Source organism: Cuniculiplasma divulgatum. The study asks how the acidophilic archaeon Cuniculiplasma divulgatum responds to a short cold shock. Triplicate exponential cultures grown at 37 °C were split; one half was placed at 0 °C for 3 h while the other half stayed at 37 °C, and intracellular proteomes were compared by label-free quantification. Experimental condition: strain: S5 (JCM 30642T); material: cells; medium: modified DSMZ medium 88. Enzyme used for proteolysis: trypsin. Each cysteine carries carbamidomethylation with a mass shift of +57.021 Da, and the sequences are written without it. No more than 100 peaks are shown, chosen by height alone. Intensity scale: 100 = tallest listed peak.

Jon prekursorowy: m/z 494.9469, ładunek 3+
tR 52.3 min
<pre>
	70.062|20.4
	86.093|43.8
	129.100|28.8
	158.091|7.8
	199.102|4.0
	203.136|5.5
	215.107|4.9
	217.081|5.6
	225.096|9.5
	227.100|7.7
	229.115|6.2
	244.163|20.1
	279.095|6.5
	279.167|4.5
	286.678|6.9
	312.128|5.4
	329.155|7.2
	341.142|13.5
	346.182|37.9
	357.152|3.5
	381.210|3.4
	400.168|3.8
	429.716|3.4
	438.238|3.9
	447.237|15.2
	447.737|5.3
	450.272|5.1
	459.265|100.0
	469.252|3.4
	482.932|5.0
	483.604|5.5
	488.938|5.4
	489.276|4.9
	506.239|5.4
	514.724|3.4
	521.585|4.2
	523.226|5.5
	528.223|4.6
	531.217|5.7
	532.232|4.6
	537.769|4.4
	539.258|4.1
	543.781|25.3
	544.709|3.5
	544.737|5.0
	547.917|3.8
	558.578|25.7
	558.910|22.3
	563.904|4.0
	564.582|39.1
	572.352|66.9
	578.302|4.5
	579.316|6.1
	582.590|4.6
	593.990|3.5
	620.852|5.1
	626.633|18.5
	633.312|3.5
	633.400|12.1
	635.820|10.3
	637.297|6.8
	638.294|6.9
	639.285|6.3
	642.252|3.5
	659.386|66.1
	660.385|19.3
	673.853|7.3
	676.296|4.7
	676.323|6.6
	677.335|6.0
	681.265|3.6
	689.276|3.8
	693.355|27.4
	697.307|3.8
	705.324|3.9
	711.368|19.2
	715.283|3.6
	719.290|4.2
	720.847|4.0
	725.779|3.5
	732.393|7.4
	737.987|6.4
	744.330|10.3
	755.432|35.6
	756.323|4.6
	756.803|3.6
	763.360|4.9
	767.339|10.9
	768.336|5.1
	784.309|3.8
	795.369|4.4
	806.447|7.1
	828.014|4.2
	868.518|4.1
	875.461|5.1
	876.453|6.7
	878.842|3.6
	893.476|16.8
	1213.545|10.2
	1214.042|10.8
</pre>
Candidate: EIKPENLSLLNGR
How sure: secure
PTMs: none
Elemental formula: C64H111N19O21
Share of listed intensity explained: 43%
Bonds covered: 6 of 12
From protein: Small ribosomal subunit protein eS6 (rps6e, A0A1N5W8Y7)
Position in protein: 22-34
Taxon: Cuniculiplasma divulgatum
Annotated peaks:
m/z 158.091: y1-NH3
m/z 286.678: y5²⁺
m/z 329.155: y3-NH3
m/z 346.182: y3
m/z 447.237: b8-H2O²⁺
m/z 447.737: b8-H2O²⁺ 13C
m/z 450.272: b4-H2O
m/z 459.265: y4
m/z 488.938: precursor-H2O³⁺
m/z 489.276: precursor-H2O³⁺ 13C
m/z 572.352: y5
m/z 579.316: b5-H2O
m/z 620.852: y11²⁺
m/z 659.386: y6
m/z 660.385: y6 13C
m/z 693.355: b6-H2O
m/z 711.368: b6
m/z 755.432: y7-NH3
m/z 806.447: b7-H2O
m/z 868.518: y8-H2O
m/z 893.476: b8-H2O